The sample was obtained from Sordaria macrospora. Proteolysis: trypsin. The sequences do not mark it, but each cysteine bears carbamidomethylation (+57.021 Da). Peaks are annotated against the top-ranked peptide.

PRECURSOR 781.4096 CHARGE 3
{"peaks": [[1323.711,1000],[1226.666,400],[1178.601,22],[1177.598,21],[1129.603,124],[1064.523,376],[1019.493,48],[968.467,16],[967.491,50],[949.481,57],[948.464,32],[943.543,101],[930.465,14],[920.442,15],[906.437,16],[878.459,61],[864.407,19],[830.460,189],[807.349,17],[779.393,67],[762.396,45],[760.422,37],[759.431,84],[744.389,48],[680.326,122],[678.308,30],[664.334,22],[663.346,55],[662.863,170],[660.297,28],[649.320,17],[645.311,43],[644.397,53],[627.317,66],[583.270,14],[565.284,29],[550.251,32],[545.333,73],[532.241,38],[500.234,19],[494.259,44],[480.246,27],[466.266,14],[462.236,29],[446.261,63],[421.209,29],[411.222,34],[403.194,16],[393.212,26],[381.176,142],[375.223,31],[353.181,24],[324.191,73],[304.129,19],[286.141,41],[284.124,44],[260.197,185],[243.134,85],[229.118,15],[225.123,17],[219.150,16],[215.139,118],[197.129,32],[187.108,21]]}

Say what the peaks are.
y13 at 1323.71, y12 at 1226.67, y8 at 830.46, y2 at 260.20, int. PPGE at 381.18, y11 at 1129.60, a2 at 215.14, y9 at 943.54, b2 at 243.13, y7 at 759.43, y5 at 545.33, b3-H2O at 324.19, y4 at 446.26, y6 at 644.40, b7-H2O at 744.39, b10 at 1019.49, b7 at 762.40, int. PPGEL at 494.26, int. PGE at 284.12, int. VEG at 286.14, b4-H2O at 411.22, b9 at 948.46, y3 at 375.22, int. VSSF at 421.21, int. VS at 187.11, b2-H2O at 225.12, int. VE at 229.12, int. PGELAD at 583.27, b9-H2O at 930.47

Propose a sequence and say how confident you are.
EIVSSFVEGAPPGELADVVADIK (very high)